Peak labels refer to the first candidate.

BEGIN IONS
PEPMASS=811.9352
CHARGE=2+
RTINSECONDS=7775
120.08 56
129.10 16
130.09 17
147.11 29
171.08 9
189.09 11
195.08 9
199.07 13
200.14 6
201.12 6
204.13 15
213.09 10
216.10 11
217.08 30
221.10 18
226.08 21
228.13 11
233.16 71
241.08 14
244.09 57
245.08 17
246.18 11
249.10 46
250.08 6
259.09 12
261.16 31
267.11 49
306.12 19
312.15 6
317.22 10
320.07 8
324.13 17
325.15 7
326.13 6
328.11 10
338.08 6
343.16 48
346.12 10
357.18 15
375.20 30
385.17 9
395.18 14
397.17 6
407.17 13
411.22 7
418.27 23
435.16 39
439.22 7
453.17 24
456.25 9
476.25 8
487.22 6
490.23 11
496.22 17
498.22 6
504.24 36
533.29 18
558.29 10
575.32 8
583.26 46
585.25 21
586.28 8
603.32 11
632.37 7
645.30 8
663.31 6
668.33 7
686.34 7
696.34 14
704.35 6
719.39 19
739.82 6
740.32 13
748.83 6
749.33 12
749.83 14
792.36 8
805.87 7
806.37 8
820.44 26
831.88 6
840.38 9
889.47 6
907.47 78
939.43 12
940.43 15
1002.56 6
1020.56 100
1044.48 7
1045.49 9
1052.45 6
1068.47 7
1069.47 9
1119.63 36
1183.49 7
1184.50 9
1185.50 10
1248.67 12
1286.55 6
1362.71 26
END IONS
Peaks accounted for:
147.11	y1 +K
204.13	y2 +G
317.22	y3 +L
418.27	y4 +T
533.29	y5 +D
719.39	y7 +SV
820.44	y8 +T
907.47	y9 +S
1020.56	y10 +L
1119.63	y11 +V
1248.67	y12 +E
1362.71	y13 +N
261.16	b2 +FI
375.20	b3 +N
504.24	b4 +E
603.32	b5 +V
129.10	y1-H2O
130.09	y1-NH3
889.47	y9-H2O
487.22	b4-NH3
233.16	a2
476.25	a4
575.32	a5
343.16	internal-NEV
357.18	internal-INE
456.25	internal-INEV
120.08	imm F
Top candidate: FINEVLSTSVDTLGK
Estimated confidence: 0.99
Alternative assignments: none found
Chemical formula: C72H119N17O25
Precursor error: -0.3 ppm
Matched intensity: 45%
Backbone bonds with an ion: 12 of 14
Protein match: T-complex protein 1 subunit alpha (TCP1, P12612)
Protein positions: 139-153
Taxon: Saccharomyces cerevisiae

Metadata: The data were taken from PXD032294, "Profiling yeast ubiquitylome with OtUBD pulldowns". Species: Saccharomyces cerevisiae. Sample details: material: whole cell lysate, affinity pulldown eluate; medium: YPD; time: mid-exponential phase. The digest was prepared with trypsin. Acquired on Q Exactive.